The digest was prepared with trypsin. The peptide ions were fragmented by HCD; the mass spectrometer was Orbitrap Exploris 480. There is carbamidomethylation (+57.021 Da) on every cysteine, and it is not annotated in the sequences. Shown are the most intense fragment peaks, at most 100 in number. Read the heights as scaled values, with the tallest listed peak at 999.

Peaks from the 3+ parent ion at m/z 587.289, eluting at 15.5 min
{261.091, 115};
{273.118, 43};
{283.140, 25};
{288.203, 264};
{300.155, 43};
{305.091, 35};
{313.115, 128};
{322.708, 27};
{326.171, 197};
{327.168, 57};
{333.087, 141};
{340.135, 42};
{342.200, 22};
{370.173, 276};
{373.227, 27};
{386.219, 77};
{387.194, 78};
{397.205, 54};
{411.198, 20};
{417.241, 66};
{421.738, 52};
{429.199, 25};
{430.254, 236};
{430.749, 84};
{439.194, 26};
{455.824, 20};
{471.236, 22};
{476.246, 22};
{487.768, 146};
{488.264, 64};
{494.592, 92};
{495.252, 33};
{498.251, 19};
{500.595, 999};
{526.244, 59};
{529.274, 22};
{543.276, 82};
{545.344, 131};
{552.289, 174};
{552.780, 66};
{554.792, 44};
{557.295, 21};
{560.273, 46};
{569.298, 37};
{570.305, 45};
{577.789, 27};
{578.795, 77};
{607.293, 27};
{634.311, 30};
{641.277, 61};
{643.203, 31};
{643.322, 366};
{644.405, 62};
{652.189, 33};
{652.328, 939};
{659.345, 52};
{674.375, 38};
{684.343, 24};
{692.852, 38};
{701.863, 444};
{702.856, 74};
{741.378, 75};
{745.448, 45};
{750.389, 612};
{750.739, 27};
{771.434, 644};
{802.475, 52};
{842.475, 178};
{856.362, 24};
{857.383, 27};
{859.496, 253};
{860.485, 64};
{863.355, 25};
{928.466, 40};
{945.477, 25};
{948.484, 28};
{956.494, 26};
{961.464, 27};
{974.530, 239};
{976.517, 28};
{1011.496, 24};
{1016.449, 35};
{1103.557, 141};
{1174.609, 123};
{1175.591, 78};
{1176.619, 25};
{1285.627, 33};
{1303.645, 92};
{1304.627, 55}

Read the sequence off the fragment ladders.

The neutral mass calculated from the precursor m/z 587.289 and charge 3+ is 1758.845 Da.

y-ion series, C-terminus onward, starting at 19.018 (water plus a proton):
y2 288.203: +269.185 = possibly L/I + R
y3 417.241: +129.038 = E
y4 545.344: +128.103 = K
y5 644.405: +99.061 = V
y6 745.448: +101.043 = T
y7 802.475: +57.027 = G
y8 859.496: +57.021 = G
y9 974.530: +115.034 = D
y10 1103.557: +129.027 = E
y11 1174.609: +71.052 = A
y12 1303.645: +129.036 = E
Subtracting the last y ion from MH+: 456.21 = an unread stretch

Putting the steps together: [gap 456.21]EAEDGGTVKE[gap 269.185]. This is not a full sequence.

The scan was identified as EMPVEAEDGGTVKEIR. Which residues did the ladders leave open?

EMPV weighs 456.204, for the gap of 456.21.
IR weighs 269.185, for the gap of 269.185.
Calculated mass 1758.846 Da; observed 1758.845 Da.

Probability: 99%
Interpreted peaks:
261.091,b2
288.203,y2
300.155,int VEA
322.708,y5^2
326.171,int PVE
340.135,b3-18
373.227,y6^2
417.241,y3
421.738,y8-17^2
429.199,int VEAE
430.254,y8^2
439.194,b4-18
487.768,y9^2
500.595,y14^3
543.276,y10-18^2
545.344,y4
552.289,y10^2
578.795,y11-18^2
641.277,int PVEAED
643.322,y12-18^2
644.405,y5
652.328,y12^2
692.852,y13-18^2
701.863,y13^2
741.378,y14-18^2
745.448,y6
750.389,y14^2
802.475,y7
842.475,y8-17
859.496,y8
974.530,y9
1103.557,y10
1174.609,y11
1285.627,y12-18
1303.645,y12